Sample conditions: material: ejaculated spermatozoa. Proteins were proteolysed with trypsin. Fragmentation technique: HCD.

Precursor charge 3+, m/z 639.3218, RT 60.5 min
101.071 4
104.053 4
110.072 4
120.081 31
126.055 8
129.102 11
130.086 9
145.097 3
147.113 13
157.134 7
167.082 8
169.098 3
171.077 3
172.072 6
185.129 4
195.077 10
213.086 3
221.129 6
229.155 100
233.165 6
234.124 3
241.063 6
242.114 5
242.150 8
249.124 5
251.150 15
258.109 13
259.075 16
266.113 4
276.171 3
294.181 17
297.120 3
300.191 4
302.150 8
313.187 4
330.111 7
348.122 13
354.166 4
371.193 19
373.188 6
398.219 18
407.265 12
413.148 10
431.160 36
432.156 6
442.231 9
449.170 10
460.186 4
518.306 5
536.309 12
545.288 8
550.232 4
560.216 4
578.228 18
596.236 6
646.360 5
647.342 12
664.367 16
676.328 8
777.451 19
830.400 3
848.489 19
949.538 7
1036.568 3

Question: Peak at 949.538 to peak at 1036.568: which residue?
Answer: The spacing of 87.030 matches serine (S), whose residue mass is 87.032.

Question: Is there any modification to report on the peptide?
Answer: Yes: acetylation on the N-terminus and oxidation on M1.

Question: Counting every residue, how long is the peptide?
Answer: 17 residues.

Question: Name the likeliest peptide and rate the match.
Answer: (ac)-M(ox)SATFIGNSTAIQELFK, probability 0.99

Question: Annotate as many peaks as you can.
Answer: y1 +K 147.113, y2 +F 294.181, y3 +L 407.265, y4 +E 536.309, y5 +Q 664.367, y6 +I 777.451, y7 +A 848.489, y8 +T 949.538, y9 +S 1036.568, b3 +(ac)-M(ox)SA 348.122, b4 +T 449.170, b5 +F 596.236, y1-H2O 129.102, y1-NH3 130.086, y2-H2O 276.171, y5-H2O 646.360, y5-NH3 647.342, b2-CH4SO 213.086, b2-H2O 259.075, b3-H2O 330.111, b4-H2O 431.160, b5-H2O 578.228, int AI-CO 157.134, int GN 172.072, int AI 185.129, int TF-CO 221.129, int IQ 242.150, int TF 249.124, int QE 258.109, int AIQ 313.187, int IQE 371.193, int AIQE 442.231, Imm-Q 101.071, Imm-M 104.053, Imm-F 120.081

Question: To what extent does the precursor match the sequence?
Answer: Compared with the calculated m/z (639.3205), the error amounts to +2.0 ppm.

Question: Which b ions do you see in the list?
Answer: b3, b4 and b5.

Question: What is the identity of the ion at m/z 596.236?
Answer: At m/z 596.236 the ion is b5, which denotes the first 5 residues (MSATF), charge 1+.

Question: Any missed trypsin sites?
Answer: Zero missed sites.